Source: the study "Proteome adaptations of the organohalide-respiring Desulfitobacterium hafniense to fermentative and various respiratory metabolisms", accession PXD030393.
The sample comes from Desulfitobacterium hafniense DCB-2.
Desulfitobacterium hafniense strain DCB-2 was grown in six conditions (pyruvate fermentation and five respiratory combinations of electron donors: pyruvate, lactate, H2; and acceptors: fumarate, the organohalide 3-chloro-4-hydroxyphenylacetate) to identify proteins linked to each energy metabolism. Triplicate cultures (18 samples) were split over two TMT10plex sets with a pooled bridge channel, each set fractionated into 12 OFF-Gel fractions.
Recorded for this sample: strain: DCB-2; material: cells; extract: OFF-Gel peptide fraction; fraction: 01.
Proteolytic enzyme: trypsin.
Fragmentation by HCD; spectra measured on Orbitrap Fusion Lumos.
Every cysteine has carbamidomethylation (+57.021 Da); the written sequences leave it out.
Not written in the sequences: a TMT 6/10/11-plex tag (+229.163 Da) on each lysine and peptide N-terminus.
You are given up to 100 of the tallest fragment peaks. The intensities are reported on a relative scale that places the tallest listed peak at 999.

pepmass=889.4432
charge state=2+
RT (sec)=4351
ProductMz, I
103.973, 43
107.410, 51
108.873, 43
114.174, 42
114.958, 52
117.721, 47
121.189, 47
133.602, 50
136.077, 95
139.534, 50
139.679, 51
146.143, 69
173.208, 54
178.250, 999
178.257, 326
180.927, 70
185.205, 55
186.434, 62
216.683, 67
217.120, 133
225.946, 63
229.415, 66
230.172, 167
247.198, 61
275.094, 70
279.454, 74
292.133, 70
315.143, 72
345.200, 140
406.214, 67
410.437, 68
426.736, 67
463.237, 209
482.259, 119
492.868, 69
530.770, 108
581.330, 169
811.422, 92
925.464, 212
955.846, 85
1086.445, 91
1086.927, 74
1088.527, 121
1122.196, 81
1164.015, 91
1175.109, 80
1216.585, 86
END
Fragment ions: y2 +PT at 217.120, b1 +D at 345.200, b2 +H at 482.259, b3 +V at 581.330, b5 +TE at 811.422, b6 +N at 925.464, b6++ at 463.237, b7 +Y at 1088.527, b8 +Q at 1216.585, Y immonium at 136.077, whole tag at 230.172
Interpretation: DHVTENYQM[Oxidation]VVPT
Confidence: 0.99
Mods: oxidation on M9
Chemical formula: C74[13C]4H121N18[15N]O26S
Calculated mass: 1776.8555 Da
Intensity explained: 30%
Source protein: Hydrogen:quinone oxidoreductase (Dhaf_2742, B8FWF6)
Precursor neutral mass: 1776.872 Da
Peptide ends: one end was not made by the enzyme
Order not shown by the fragments: T4-E5, M9-V11, P12-T13